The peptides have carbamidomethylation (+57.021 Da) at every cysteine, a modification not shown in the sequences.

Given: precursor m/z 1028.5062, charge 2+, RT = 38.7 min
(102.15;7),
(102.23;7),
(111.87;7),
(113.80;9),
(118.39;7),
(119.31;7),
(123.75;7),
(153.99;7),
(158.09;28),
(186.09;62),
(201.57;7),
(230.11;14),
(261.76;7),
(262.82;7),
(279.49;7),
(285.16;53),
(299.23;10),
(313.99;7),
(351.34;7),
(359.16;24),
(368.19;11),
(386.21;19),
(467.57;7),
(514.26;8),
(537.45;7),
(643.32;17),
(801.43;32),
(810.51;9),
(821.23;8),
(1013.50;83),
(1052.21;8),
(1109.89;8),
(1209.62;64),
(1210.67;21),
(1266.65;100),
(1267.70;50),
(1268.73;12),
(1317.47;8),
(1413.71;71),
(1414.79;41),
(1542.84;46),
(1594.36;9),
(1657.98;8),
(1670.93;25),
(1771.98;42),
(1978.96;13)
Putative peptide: NAVTQEFGPVPDTARYYK - 99%
Elemental formula: C93H138N24O29; Monoisotopic mass: 2055.0062 Da; Share of listed intensity explained: 56%; Cleavages seen: 9 of 17; Species: Homo sapiens; Precursor neutral mass: 2054.998 Da; Order not fixed by the main ion series: N1-A2, P9-V10, P11-D12, T13-K18
Peaks accounted for:
(102.15;7) ?,
(102.23;7) ?,
(111.87;7) ?,
(113.80;9) ?,
(118.39;7) ?,
(119.31;7) ?,
(123.75;7) ?,
(153.99;7) ?,
(158.09;28) a2+,
(186.09;62) b2+,
(201.57;7) ?,
(230.11;14) int TQ,
(261.76;7) ?,
(262.82;7) ?,
(279.49;7) ?,
(285.16;53) b3+,
(299.23;10) ?,
(313.99;7) ?,
(351.34;7) ?,
(359.16;24) int TQE,
(368.19;11) b4-H2O+,
(386.21;19) b4+,
(467.57;7) ?,
(514.26;8) b5+,
(537.45;7) ?,
(643.32;17) ?,
(801.43;32) y6+,
(810.51;9) ?,
(821.23;8) ?,
(1013.50;83) y8+,
(1052.21;8) ?,
(1109.89;8) ?,
(1209.62;64) y10+,
(1210.67;21) ?,
(1266.65;100) y11+,
(1267.70;50) ?,
(1268.73;12) ?,
(1317.47;8) ?,
(1413.71;71) y12+,
(1414.79;41) ?,
(1542.84;46) ?,
(1594.36;9) ?,
(1657.98;8) ?,
(1670.93;25) ?,
(1771.98;42) ?,
(1978.96;13) ?

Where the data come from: The sample was prepared from Homo sapiens. Digestion of the proteins employed trypsin. Tandem mass spectra were obtained by HCD.